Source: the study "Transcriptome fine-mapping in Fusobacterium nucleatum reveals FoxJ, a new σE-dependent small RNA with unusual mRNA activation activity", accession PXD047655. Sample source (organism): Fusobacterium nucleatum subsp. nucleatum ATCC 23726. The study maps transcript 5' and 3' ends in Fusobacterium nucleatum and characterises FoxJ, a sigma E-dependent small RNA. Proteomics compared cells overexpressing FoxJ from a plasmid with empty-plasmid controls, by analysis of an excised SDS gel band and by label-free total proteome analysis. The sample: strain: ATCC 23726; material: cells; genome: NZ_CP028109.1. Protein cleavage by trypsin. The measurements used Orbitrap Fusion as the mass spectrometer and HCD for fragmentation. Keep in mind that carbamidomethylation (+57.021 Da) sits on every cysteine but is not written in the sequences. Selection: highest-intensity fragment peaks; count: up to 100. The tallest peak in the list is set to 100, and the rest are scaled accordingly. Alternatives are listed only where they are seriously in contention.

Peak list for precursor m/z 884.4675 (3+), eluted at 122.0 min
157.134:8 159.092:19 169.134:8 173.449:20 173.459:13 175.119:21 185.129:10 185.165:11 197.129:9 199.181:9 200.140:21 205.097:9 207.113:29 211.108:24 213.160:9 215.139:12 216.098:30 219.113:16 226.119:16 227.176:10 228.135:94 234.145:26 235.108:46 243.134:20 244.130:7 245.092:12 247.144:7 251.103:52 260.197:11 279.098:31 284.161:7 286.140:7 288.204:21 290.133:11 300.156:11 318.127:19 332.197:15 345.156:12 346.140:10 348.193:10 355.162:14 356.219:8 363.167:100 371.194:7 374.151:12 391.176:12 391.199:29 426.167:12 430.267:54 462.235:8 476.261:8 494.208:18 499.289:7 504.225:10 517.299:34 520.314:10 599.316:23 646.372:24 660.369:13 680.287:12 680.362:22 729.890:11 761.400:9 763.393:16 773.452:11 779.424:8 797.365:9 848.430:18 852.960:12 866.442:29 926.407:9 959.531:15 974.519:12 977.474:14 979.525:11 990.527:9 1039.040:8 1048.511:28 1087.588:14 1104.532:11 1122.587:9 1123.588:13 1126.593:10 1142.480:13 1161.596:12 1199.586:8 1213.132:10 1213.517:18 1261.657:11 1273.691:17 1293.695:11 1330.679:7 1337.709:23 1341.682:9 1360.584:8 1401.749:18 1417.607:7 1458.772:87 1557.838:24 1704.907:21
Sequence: VQYALEGSVFVGGASVQWLRDELK
Match confidence: very high
PTMs: none
Formula: C121H187N31O36
Error: +1.9 ppm
Backbone bonds with an ion: 15 of 23
Species: Fusobacterium nucleatum
Measured neutral mass: 2650.381 Da
Peak assignments: y2 (260.20), y5 (660.37), y6 (773.45), y7 (959.53), y8 (1087.59), y10 (1273.69), y12 (1401.75), y13 (1458.77), y13++ (729.89), y14 (1557.84), y14++ (779.42), y15 (1704.91), y15++ (852.96), y18++ (974.52), y19++ (1039.04), b2 (228.14), b3 (391.20), b4 (462.24), y21-NH3++ (1122.59), b2-NH3 (211.11), a2 (200.14), int GAS (216.10), int GSV-H2O (226.12), int GSV (244.13), int LEG (300.16), int YAL (348.19), int QYA (363.17), int ALEG (371.19), immonium W (159.09)